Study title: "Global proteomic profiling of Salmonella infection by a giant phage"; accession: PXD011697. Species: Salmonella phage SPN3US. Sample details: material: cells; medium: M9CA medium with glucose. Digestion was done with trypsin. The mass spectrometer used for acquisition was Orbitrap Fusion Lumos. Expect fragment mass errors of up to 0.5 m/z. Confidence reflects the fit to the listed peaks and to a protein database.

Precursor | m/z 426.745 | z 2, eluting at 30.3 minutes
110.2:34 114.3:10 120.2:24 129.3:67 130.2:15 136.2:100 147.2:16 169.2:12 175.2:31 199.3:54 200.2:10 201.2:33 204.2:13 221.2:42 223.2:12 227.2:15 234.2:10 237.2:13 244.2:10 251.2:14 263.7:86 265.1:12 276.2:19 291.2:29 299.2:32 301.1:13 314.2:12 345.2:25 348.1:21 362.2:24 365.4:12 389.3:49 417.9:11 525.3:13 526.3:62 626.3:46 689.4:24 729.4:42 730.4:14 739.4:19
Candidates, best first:
1. ILTYASGK, very strong, 99%
PTMs: none; Calculated mass: 851.4753 Da; Cleavages seen: 7 of 7; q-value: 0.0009; Precursor neutral mass: 851.475 Da; Residues whose order the peaks leave open: none
Fragment ions: Y immonium at 136.2, y1 at 147.2, a2 at 199.3, y2 at 204.2, b2 at 227.2, y3 at 291.2, y4-NH3 at 345.2, y4 at 362.2, parent-H2O++ at 417.9, y5 at 525.3, y6 at 626.3, y7 at 739.4